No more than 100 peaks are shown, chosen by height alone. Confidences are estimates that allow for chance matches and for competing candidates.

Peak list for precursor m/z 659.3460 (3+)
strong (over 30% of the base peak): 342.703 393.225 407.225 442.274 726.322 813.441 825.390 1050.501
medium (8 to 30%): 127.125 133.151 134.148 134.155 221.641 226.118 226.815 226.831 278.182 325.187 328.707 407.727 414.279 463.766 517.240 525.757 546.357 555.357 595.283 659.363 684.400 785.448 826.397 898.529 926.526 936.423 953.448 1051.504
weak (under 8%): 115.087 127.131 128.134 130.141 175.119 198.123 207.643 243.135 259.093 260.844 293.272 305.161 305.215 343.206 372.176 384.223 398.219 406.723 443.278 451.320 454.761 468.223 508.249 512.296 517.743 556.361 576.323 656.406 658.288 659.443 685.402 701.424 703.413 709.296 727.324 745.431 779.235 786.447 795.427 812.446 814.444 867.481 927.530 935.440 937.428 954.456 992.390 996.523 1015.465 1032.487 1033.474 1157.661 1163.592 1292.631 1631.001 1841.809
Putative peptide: [TMTpro]-HIEELPQVMSDAFR
Confidence: 99%
Other contenders: none in contention
Mods: a TMTpro tag on the N-terminus
Monoisotopic mass: 1975.0158 Da
Cleavages seen: 12 of 13
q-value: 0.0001
Residues the ladder does not order: A12-F13
Fragment assignments:
ion	m/z
reporter ion	127.13
reporter ion	127.13
reporter ion	128.13
reporter ion	130.14
reporter ion	133.15
reporter ion	134.15
reporter ion	134.16
y1	175.12
int PQ-CO	198.12
b1^2+	221.64
int PQ	226.12
int IE	243.14
int EE	259.09
b2^2+	278.18
y2-NH3	305.16
whole tag	305.22
int PQV	325.19
b3^2+	342.70
b3^2+ M+1	343.21
int IEE	372.18
y3	393.23
b4-H2O^2+	398.22
b4^2+	407.23
b4^2+ M+1	407.73
a1	414.28
b1	442.27
b1 M+1	443.28
b5-H2O^2+	454.76
b5^2+	463.77
y8-H2O^2+	468.22
y4	508.25
b6^2+	512.30
y9-NH3^2+	517.24
y9-NH3^2+ M+1	517.74
y9^2+	525.76
b2	555.36
b2 M+1	556.36
b7^2+	576.32
y5	595.28
a3	656.41
int PQVMSD	658.29
b3	684.40
b3 M+1	685.40
y6-NH3	709.30
y6	726.32
y6 M+1	727.32
a4	785.45
a4 M+1	786.45
b4-H2O	795.43
b4	813.44
b4 M+1	814.44
y7	825.39
y7 M+1	826.40
a5	898.53
b5	926.53
b5 M+1	927.53
y8-H2O	935.44
y8-NH3	936.42
y8-NH3 M+1	937.43
y8	953.45
y8 M+1	954.46
y9-H2O	1032.49
y9-NH3	1033.47
y9	1050.50
y9 M+1	1051.50
y10	1163.59
y11	1292.63

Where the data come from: Digestion was done with trypsin. Instrument of acquisition: Orbitrap Fusion Lumos.